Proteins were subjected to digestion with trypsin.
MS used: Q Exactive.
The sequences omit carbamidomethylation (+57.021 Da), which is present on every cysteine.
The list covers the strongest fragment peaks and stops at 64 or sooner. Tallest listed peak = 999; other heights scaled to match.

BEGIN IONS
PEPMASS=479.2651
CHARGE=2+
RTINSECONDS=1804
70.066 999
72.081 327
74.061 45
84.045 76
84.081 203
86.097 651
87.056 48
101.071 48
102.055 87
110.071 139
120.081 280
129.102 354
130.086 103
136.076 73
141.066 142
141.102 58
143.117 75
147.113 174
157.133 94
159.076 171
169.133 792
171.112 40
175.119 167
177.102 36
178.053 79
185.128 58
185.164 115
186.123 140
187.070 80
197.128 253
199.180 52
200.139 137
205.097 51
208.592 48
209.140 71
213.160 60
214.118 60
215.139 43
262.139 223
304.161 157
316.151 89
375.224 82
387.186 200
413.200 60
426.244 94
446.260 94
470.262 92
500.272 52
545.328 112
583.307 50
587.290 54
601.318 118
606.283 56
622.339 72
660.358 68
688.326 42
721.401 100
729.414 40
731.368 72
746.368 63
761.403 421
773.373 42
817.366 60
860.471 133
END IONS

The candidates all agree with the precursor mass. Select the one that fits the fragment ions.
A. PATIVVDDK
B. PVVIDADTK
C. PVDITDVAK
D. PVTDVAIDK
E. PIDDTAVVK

Answer: D (PVTDVAIDK).

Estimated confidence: almost certain
Marked peaks: 147.113 y1; 262.139 y2; 375.224 y3; 446.260 y4; 545.328 y5; 660.358 y6; 761.403 y7; 860.471 y8; 197.128 b2; 413.200 b4; 583.307 b6; 129.102 y1-H2O; 130.086 y1-NH3; 169.133 a2; 470.262 parent-H2O++; 143.117 internal VA-CO; 157.133 internal AI-CO; 171.112 internal VA; 185.128 internal AI; 316.151 internal VTD; 387.186 internal TDVA; 70.066 imm. P; 72.081 imm. V; 74.061 imm. T; 84.081 imm. K-NH3; 86.097 imm. L/I